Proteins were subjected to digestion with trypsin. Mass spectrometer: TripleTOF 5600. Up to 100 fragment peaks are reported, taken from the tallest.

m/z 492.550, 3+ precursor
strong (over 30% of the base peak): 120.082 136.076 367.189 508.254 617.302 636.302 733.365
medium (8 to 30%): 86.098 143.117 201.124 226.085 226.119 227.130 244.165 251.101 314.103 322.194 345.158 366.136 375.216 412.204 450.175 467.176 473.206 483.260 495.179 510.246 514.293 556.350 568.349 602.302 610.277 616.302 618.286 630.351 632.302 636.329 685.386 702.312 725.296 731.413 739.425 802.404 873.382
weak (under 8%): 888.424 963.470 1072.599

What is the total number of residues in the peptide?
Its length is 12 residues.

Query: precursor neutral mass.
From (m/z − 1.00728) × 3 we get 1474.628 Da.

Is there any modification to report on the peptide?
The answer is no.

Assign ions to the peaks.
120.082 (imm(F)), 136.076 (imm(Y)), 226.119 (y3^2), 314.103 (b3-H2O), 322.194 (y2), 367.189 (y6^2), 495.179 (b4), 508.254 (y4), 636.302 (y5), 733.365 (y6), 963.470 (y8-H2O)

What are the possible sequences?
ESDYFTPQGEFR [0.99]